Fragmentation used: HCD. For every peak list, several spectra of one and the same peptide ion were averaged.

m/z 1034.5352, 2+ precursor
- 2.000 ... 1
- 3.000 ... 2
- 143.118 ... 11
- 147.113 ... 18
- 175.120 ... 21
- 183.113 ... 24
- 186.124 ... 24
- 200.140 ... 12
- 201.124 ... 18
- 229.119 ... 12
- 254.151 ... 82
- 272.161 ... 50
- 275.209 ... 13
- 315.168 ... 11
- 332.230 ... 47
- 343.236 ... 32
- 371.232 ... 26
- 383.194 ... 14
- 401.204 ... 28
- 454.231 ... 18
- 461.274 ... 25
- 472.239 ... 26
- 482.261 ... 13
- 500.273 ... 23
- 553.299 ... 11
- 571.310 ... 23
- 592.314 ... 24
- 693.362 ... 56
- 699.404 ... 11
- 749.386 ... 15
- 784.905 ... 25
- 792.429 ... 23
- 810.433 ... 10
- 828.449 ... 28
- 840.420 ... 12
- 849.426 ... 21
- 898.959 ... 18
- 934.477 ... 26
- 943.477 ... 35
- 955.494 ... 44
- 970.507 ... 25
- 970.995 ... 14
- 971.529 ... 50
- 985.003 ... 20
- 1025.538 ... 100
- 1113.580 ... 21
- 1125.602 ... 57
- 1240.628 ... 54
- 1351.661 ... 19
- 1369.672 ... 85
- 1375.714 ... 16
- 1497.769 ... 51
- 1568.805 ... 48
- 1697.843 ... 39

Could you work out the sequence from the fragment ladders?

In neutral form, the 2+ precursor at m/z 1034.5352 has a mass of 2067.056 Da.

y series, C-terminal end first, starting from the mass of water plus a proton (19.018):
y1 147.113: +128.095 = K
y2 275.209: +128.096 = K
y3 332.230: +57.021 = G
y4 461.274: +129.044 = E
y5 592.314: +131.040 = M
y6 693.362: +101.048 = T
y7 792.429: +99.067 = V
y8 955.494: +163.065 = Y
y10 1125.602: +170.108 = a gap that may be A + V, or G + L/I (this step gives no order)
y11 1240.628: +115.026 = D
y12 1369.672: +129.044 = E
y13 1497.769: +128.097 = K
y14 1568.805: +71.036 = A
y15 1697.843: +129.038 = E
Intact peptide (MH+) less the final y ion: 370.22 = residues not identified by this step

b ladder, read from the N-terminal end, beginning with a proton (1.007):
b2 201.124: +200.117 = a gap that may be L/I + S, or T + V (this step gives no order)
b3 272.161: +71.037 = A
b4 371.232: +99.071 = V
b5 500.273: +129.041 = E
b6 571.310: +71.037 = A
b7 699.404: +128.094 = K
b8 828.449: +129.045 = E
b9 943.477: +115.028 = D
b11 1113.580: +170.103 = a gap that may be A + V, or G + L/I (this step gives no order)
b13 1375.714: +262.134 = a gap that may be V + Y (this step gives no order)

That gives [200.117]AVEAKED[170.103]YVTMEGKK; these steps do not settle the rest.

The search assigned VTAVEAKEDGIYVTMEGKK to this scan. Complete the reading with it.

VT accounts for the 200.117 gap (calc. 200.116).
GI accounts for the 170.103 gap (calc. 170.106).
Peptide mass: 2067.056 Da (calculated).

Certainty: 99%
Peak labels: 147.113 (y1) | 183.113 (b2-H2O) | 186.124 (int. GK) | 200.140 (int. AK) | 201.124 (b2) | 229.119 (int. VE) | 254.151 (b3-H2O) | 272.161 (b3) | 275.209 (y2) | 315.168 (int. EGK) | 332.230 (y3) | 343.236 (a4) | 371.232 (b4) | 401.204 (int. TAVE) | 461.274 (y4) | 472.239 (b9(2+)) | 482.261 (b5-H2O) | 500.273 (b5) | 553.299 (b6-H2O) | 571.310 (b6) | 592.314 (y5) | 693.362 (y6) | 699.404 (b7) | 749.386 (y13(2+)) | 784.905 (y14(2+)) | 792.429 (y7) | 810.433 (b8-H2O) | 828.449 (b8) | 840.420 (y15-H2O(2+)) | 849.426 (y15(2+)) | 898.959 (y16(2+)) | 934.477 (y17(2+)) | 943.477 (b9) | 955.494 (y8) | 985.003 (y18(2+)) | 1025.538 (parent-H2O(2+)) | 1113.580 (b11) | 1125.602 (y10) | 1240.628 (y11) | 1351.661 (y12-H2O) | 1369.672 (y12) | 1375.714 (b13) | 1497.769 (y13) | 1568.805 (y14) | 1697.843 (y15)